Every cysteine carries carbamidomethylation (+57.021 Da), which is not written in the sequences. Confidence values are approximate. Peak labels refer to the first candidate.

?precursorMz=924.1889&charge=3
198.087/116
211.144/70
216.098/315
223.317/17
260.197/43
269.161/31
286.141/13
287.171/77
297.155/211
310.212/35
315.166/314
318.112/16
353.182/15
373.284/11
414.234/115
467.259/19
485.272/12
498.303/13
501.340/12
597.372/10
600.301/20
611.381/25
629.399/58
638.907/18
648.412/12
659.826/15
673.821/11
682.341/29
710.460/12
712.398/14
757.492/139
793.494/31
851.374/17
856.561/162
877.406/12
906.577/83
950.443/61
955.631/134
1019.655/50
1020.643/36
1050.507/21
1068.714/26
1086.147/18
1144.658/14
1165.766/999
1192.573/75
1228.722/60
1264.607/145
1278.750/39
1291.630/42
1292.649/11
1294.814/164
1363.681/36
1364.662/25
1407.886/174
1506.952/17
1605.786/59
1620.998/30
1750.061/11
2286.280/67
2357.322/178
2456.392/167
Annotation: 260.197 y2 +IK, 373.284 y3 +I, 501.340 y4 +Q, 629.399 y5 +Q, 757.492 y6 +K, 856.561 y7 +V, 955.631 y8 +V, 1068.714 y9 +L, 1165.766 y10 +P, 1294.814 y11 +E, 1407.886 y12 +L, 1506.952 y13 +V, 1620.998 y14 +N, 1086.147 y18^2+, 2286.280 y19 +D, 2357.322 y20 +A, 2456.392 y21 +V, 216.098 b2 +NT, 315.166 b3 +V, 414.234 b4 +V, 485.272 b5 +A, 600.301 b6 +D, 1264.607 b11, 1363.681 b12 +V, 682.341 b12^2+, 1605.786 b14 +LE, 638.907 y11-H2O^2+, 198.087 b2-H2O, 297.155 b3-H2O, 467.259 b5-H2O, 673.821 b12-NH3^2+, 287.171 a3, 211.144 internal PL, 286.141 internal VAD, 310.212 internal PLV, 318.112 internal ADM, 498.303 internal KQQI
Leading candidate: NTVVADMYKQNVLEPLVVKQQIIK - 99%
PTMs: none; Molecular formula: C125H212N32O36S; Precursor mass error: -0.5 ppm; Protein: Archaeal thermosome (ths5, A0A060HJE7); Observed mass: 2769.545 Da; Order not fixed by the main ion series: N1-T2, M7-Q10, I23-K24

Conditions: The sample material stems from Nitrososphaera viennensis EN76. The proteins were cleaved with trypsin. Data acquired on Q Exactive Plus. Processing: isotope clusters collapsed and converted to charge 1; other peaks left as measured.